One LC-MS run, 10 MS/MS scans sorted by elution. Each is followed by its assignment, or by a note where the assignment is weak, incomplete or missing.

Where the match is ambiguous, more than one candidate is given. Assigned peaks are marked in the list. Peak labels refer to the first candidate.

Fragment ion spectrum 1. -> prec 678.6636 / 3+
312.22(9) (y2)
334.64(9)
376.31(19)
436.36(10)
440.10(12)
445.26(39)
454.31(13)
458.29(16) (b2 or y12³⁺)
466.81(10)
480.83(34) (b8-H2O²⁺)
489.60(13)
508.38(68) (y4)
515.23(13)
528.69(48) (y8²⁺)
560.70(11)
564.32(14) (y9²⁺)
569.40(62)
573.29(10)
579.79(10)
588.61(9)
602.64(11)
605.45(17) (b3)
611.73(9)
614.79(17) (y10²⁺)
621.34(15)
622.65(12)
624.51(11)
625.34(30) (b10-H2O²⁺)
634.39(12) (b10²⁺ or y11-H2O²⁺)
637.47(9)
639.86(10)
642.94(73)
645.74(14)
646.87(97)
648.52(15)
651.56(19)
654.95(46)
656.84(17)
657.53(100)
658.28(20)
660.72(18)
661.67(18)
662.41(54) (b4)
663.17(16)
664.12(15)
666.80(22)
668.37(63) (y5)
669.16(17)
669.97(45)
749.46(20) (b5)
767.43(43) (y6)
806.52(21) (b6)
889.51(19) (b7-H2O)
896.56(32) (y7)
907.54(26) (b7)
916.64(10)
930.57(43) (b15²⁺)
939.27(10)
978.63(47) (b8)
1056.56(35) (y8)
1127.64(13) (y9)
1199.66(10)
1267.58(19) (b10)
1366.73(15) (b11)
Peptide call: (+229.16)-EVFGSGTAC(+57.02)Q(+0.98)VC(+57.02)PVHR
Estimated probability: 99%
Modified residues: a TMT 6/10/11-plex tag on the N-terminus, carbamidomethylation on C9, deamidation on Q10 and carbamidomethylation on C12; Elemental formula: C83[13C]4H137N24[15N]O27S2; Backbone bonds with an ion: 12 of 15; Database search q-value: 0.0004

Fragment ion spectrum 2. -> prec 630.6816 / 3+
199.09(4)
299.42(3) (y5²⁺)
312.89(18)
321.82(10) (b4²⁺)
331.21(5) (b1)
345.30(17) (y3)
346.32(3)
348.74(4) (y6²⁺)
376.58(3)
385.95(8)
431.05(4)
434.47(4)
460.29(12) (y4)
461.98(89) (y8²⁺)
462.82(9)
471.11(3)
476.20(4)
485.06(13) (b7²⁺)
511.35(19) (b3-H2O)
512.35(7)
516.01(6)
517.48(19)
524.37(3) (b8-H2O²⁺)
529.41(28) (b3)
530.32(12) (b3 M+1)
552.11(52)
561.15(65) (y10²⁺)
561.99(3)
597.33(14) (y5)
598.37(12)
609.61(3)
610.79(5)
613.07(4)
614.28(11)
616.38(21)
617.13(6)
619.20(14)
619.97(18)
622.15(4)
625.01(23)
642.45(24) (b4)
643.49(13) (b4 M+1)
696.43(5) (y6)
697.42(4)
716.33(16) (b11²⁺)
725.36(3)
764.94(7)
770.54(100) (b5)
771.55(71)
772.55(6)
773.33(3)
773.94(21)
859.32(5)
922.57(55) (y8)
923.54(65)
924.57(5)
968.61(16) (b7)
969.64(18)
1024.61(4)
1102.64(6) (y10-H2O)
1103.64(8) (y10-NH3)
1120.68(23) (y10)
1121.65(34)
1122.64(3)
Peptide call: (+229.16)-TPTLQPTPEVHN(+0.98)GLR
Estimated probability: 90%
Modified residues: a TMT 6/10/11-plex tag on the N-terminus and deamidation on N12; Elemental formula: C80[13C]4H137N22[15N]O26; Backbone bonds with an ion: 9 of 14

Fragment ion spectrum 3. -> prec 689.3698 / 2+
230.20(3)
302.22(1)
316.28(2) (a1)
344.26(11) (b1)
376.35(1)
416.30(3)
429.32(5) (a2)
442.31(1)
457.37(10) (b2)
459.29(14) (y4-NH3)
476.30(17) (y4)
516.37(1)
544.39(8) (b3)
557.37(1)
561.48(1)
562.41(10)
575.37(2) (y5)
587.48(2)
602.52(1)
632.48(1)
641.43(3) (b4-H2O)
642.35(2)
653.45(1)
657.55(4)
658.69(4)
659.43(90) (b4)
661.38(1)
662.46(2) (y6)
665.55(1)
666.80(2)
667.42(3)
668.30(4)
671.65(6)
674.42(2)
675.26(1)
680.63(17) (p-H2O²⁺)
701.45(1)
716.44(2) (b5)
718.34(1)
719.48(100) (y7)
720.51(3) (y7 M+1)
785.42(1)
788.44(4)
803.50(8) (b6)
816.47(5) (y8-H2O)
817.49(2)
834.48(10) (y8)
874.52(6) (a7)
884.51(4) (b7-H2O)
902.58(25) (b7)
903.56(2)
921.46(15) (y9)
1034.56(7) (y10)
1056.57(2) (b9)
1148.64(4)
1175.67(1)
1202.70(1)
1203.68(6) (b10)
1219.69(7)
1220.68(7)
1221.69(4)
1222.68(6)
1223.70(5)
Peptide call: (+229.16)-NLSN(+0.98)GSVPGFR
Estimated probability: 99%
Modified residues: a TMT 6/10/11-plex tag on the N-terminus and deamidation on N4; Elemental formula: C57[13C]4H97N16[15N]O19; Backbone bonds with an ion: 9 of 10; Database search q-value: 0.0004

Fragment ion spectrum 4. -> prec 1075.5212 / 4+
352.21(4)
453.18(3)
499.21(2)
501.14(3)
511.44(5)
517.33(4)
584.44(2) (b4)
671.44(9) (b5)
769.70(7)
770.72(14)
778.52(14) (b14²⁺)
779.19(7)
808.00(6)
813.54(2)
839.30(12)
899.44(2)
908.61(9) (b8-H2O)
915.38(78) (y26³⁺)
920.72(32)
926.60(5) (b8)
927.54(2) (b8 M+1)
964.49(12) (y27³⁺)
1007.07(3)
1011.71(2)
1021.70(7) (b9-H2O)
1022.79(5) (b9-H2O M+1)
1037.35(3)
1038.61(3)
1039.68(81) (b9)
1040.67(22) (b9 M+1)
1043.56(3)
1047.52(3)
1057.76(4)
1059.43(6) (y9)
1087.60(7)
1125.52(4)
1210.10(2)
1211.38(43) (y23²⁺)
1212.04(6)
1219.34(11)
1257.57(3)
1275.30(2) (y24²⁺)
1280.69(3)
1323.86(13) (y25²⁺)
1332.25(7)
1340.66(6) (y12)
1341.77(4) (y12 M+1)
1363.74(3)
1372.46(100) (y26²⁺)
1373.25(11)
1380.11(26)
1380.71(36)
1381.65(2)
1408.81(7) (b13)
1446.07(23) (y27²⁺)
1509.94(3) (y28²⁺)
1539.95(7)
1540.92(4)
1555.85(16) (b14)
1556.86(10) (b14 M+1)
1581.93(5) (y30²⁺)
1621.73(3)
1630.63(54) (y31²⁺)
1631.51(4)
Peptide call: (+229.16)-SGPISPASIPGSQM(+15.99)PPQPPGSQSESSSHPALSQSPMPQER as its M+1 isotope
Estimated probability: 60%
Alternative assignments: (+229.16)-SGPISPASIPGSQM(+15.99)PPQPPGSQ(+0.98)SESSSHPALSQSPMPQER (confidence 15%); (+229.16)-SGPISPASIPGSQM(+15.99)PPQ(+0.98)PPGSQSESSSHPALSQSPMPQER (confidence 10%)
The extra dalton could be deamidation or an isotope peak.

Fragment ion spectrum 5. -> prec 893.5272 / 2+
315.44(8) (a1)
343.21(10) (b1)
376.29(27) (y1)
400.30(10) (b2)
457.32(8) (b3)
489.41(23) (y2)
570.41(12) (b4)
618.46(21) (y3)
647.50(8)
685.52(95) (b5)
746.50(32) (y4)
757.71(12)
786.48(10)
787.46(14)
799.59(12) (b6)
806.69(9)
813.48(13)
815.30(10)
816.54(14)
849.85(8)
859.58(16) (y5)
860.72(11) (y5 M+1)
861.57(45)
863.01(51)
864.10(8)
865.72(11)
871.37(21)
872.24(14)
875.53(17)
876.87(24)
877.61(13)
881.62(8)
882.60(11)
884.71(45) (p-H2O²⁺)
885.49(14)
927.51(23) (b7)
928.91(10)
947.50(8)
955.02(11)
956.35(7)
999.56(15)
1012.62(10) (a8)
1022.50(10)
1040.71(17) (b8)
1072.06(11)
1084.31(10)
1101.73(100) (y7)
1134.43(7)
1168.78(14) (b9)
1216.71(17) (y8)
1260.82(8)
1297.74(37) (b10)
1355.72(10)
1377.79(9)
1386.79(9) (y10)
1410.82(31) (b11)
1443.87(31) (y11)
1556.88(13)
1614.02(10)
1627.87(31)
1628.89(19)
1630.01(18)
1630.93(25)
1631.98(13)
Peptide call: (+229.16)-IGGLDNQIQEIK(+229.16)
Estimated probability: 99%
Modified residues: a TMT 6/10/11-plex tag on the N-terminus and a TMT 6/10/11-plex tag on K12; Elemental formula: C73[13C]8H138N18[15N]2O24; Backbone bonds with an ion: 11 of 11; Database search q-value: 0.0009

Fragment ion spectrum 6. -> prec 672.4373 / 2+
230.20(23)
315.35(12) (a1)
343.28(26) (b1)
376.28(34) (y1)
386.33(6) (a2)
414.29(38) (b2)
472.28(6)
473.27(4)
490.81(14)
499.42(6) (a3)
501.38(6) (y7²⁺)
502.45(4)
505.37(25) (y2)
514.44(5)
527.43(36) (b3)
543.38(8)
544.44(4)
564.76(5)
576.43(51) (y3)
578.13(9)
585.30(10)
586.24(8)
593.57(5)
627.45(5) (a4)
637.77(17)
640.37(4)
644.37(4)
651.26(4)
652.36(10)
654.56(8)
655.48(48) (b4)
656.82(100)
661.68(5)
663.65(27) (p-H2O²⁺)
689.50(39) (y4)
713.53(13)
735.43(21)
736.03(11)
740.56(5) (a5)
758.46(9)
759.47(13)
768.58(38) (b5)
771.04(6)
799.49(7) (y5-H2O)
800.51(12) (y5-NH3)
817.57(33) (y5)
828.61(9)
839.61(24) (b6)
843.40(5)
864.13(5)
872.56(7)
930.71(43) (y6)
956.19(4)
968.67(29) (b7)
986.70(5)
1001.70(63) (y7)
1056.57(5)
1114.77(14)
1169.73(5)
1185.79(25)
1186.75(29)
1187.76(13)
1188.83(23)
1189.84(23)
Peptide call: (+229.16)-LALQLAEK(+229.16)
Estimated probability: 99%
Modified residues: a TMT 6/10/11-plex tag on the N-terminus and a TMT 6/10/11-plex tag on K8; Elemental formula: C56[13C]8H112N12[15N]2O16; Backbone bonds with an ion: 7 of 7; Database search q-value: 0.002

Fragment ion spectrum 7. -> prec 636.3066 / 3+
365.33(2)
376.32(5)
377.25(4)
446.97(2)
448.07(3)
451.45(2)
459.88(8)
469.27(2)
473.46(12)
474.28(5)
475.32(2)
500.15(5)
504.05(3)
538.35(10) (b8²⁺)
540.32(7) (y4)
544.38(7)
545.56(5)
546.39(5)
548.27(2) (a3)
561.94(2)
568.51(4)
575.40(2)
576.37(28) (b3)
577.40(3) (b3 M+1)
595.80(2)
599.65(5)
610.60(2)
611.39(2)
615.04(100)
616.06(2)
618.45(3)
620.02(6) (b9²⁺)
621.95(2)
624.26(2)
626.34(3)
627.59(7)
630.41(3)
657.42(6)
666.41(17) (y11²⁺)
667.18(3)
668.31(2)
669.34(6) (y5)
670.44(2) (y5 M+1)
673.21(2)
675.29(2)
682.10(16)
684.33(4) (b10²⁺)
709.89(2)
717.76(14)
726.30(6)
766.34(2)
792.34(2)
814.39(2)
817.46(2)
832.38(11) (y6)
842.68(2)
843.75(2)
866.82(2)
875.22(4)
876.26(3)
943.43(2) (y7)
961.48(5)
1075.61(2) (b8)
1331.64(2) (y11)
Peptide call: (+229.16)-FAQPGSFE(-18.01)YEYAMR
Estimated probability: 45%
Alternative assignments: (+229.16)-FAQPGS(-18.01)FEYEYAMR (confidence 35%)
The site of the modification is ambiguous.

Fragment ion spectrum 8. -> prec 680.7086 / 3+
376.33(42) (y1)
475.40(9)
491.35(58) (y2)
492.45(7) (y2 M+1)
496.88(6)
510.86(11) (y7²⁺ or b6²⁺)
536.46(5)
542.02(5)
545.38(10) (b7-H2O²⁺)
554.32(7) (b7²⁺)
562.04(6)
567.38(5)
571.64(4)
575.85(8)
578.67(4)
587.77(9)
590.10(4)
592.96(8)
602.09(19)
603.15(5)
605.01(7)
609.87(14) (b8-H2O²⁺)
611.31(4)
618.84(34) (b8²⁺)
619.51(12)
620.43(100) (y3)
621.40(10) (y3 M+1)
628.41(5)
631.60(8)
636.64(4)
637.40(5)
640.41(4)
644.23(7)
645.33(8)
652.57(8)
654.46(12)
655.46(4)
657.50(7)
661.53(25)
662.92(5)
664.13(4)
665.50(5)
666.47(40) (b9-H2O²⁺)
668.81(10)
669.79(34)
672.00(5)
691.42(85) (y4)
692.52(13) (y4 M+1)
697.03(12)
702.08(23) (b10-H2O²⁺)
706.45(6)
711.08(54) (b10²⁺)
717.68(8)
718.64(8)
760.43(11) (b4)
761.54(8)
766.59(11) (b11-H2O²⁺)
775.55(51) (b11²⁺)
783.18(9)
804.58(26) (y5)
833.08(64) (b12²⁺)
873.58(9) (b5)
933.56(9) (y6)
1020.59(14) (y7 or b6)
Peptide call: K(+229.16)C(+57.02)LELFSELAEDK(+229.16)
Estimated probability: 85%
Alternative assignments: (+229.16)-KC(+57.02)LELFSELAEDK(+229.16) (confidence 10%)
The site of the modification is ambiguous.
Modified residues: a TMT 6/10/11-plex tag on K1, carbamidomethylation on C2 and a TMT 6/10/11-plex tag on K13; Elemental formula: C85[13C]8H152N18[15N]2O28S; Backbone bonds with an ion: 8 of 12; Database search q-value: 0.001

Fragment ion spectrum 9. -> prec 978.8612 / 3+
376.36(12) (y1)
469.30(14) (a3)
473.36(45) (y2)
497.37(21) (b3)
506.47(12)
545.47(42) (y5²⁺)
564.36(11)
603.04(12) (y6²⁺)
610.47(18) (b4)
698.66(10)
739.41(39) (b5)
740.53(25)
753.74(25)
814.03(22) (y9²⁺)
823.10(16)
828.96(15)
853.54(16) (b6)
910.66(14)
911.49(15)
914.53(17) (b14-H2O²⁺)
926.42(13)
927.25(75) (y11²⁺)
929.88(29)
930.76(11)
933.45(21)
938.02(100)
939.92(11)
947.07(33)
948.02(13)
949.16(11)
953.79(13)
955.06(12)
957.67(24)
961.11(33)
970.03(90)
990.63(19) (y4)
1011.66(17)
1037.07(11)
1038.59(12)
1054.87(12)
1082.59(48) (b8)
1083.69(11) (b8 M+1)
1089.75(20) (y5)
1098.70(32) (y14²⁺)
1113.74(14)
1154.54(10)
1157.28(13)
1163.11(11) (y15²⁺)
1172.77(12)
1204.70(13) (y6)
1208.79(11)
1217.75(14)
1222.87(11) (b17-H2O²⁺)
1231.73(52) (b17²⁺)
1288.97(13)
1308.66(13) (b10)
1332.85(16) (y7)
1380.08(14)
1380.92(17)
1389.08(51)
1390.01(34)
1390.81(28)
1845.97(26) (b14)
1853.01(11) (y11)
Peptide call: (+229.16)-D(-18.01)GLLENQTPEFFQDVC(+57.02)K(+229.16)PK(+229.16)
Estimated probability: 85%
Modified residues: a TMT 6/10/11-plex tag on the N-terminus, dehydration on D1, carbamidomethylation on C16, a TMT 6/10/11-plex tag on K17 and a TMT 6/10/11-plex tag on K19; Elemental formula: C124[13C]12H211N28[15N]3O38S; Backbone bonds with an ion: 12 of 18; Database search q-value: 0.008

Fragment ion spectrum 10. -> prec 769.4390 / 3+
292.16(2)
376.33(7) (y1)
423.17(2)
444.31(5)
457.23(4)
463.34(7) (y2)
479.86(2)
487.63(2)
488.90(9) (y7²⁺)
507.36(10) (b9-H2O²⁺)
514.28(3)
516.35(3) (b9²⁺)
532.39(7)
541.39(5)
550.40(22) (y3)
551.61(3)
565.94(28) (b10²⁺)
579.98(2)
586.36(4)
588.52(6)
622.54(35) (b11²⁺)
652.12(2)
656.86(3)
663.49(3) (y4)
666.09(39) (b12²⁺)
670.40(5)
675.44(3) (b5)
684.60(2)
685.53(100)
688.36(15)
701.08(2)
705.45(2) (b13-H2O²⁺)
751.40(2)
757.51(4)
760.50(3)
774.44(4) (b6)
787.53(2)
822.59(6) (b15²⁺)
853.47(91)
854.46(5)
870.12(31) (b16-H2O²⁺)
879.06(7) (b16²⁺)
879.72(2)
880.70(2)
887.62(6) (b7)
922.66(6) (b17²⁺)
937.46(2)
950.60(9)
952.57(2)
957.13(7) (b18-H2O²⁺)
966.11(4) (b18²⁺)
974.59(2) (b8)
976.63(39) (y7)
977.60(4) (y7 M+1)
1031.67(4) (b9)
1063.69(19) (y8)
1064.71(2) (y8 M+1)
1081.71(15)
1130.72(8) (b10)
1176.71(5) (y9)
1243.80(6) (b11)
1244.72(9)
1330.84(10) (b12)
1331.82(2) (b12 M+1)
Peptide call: (+229.16)-PSGGFVISGVLSPDTISSK(+229.16)
Estimated probability: 99%
Modified residues: a TMT 6/10/11-plex tag on the N-terminus and a TMT 6/10/11-plex tag on K19; Elemental formula: C98[13C]8H174N22[15N]2O32; Backbone bonds with an ion: 12 of 18; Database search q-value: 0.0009

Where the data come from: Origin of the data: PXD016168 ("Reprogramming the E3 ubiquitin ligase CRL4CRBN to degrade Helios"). Sample organism: Homo sapiens. Recorded for this sample: run type: fraction series; strain: Jurkat; material: cells; health: T-cell acute lymphoblastic leukemia cell line; time: 4 hours; tmt channels: vehicle (DMSO) x3, ALV1 1 µM, ALV2 1 µM; fraction: 22. Enzyme: trypsin. Acquisition details: instrument Orbitrap Fusion Lumos, fragmentation CID. Fragment m/z values are accurate only to about 0.5.